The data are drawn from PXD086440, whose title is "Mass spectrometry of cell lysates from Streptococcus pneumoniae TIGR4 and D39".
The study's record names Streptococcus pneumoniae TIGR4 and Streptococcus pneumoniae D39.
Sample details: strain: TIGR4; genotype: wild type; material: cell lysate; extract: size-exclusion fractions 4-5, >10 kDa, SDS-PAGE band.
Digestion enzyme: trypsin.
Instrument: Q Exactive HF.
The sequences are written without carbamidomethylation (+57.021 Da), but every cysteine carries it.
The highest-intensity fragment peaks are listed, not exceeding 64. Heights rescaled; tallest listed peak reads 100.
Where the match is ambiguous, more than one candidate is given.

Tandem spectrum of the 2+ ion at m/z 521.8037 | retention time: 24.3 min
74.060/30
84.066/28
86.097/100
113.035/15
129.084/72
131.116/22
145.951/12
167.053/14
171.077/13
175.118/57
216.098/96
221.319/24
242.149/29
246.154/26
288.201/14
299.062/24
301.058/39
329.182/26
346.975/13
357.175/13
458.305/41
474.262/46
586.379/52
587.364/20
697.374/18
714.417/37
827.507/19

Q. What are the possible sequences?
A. TNLQQGLIR
Conf.: secure, 99%

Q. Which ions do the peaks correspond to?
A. 74.060 a1, 86.097 Imm-L/I, 175.118 y1, 216.098 b2, 242.149 int(LQ), 288.201 y2, 329.182 b3, 458.305 y4, 586.379 y5, 714.417 y6, 827.507 y7

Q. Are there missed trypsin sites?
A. Zero missed sites.

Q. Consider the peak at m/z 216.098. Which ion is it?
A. m/z 216.098 is due to b2, that is, the first 2 residues (TN), charge 1+.